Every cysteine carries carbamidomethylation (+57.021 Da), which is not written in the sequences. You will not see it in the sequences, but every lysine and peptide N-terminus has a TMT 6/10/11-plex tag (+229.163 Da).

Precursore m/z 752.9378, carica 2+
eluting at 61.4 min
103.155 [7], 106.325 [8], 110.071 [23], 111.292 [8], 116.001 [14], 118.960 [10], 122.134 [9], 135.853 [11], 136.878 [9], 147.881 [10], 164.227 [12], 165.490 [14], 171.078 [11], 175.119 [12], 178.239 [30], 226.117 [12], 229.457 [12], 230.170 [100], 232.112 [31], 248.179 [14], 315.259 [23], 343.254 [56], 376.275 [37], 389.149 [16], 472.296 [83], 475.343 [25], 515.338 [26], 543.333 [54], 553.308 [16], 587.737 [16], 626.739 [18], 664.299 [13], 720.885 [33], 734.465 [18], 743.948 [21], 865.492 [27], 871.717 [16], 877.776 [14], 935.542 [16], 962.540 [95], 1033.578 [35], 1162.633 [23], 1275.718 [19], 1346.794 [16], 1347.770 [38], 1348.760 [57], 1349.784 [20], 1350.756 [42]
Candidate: LEAPPPTPGQLR
Match confidence: 0.99
Lower-ranked matches: none found
Modified residues: only the fixed ones; Formula: C65[13C]4H114N17[15N]O19; Monoisotopic mass: 1503.8612 Da; Precursor mass error: -0.1 ppm; Backbone bonds with an ion: 6 of 11; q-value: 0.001
Peak annotations: 175.119 = y1, 865.492 = y8, 962.540 = y9, 1033.578 = y10, 1162.633 = y11, 343.254 = b1, 472.296 = b2, 543.333 = b3, 935.542 = b7, 553.308 = y5-NH3, 315.259 = a1, 515.338 = a3, 230.170 = intact tag

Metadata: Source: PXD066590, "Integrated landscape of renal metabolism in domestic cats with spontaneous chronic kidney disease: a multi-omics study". The sample derives from Felis catus. Experimental condition: material: kidney medulla. The digesting enzyme was trypsin. Spectra from Orbitrap Fusion Lumos.